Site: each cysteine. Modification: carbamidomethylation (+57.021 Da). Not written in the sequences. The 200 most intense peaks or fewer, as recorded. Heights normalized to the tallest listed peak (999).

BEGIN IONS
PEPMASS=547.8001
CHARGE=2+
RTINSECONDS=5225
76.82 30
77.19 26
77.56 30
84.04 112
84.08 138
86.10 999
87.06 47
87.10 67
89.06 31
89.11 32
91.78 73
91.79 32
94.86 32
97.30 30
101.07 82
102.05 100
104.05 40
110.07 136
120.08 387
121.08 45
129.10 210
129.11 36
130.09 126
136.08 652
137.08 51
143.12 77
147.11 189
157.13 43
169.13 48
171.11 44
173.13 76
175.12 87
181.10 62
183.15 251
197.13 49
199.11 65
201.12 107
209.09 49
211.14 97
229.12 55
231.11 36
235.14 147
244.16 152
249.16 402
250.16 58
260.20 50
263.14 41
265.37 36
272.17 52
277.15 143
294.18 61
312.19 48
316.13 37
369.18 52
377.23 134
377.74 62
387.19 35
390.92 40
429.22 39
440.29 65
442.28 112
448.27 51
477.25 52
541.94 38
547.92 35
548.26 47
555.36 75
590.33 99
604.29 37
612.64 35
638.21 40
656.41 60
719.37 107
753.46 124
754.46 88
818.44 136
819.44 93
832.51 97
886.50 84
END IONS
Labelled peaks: 147.11 is y1, 260.20 is y2, 477.25 is y4, 590.33 is y5, 719.37 is y6, 818.44 is y7, 277.15 is b2, 129.10 is y1-H2O, 130.09 is y1-NH3, 249.16 is a2, 84.04 is immonium E-H2O, 84.08 is immonium K-NH3, 86.10 is immonium L/I, 102.05 is immonium E, 136.08 is immonium Y, 87.10 is immonium L/I+i, 137.08 is immonium Y+i, 250.16 is a2+i, 819.44 is y7+i
First choice: YLVELGCIK
Assignment confidence: 99%
Mods: only the fixed ones
Chemical formula: C50H83N11O14S
Calculated mass: 1093.5842 Da
Error: +1.4 ppm
Intensity explained: 48%
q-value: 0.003
Protein's organism: Mus musculus
Residues whose order the peaks leave open: Y1-L2, G6-C7

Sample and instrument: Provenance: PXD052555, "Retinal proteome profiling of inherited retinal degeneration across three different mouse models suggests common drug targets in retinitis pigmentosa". Sample from Mus musculus. Sample details: material: retina; genotype: wild type; health: healthy; time: postnatal day 38; setting: dark rearing to postnatal day 28, then cyclic light rearing for 9 days; sex: male. The protease here was trypsin. Data were collected with HCD fragmentation on Q Exactive.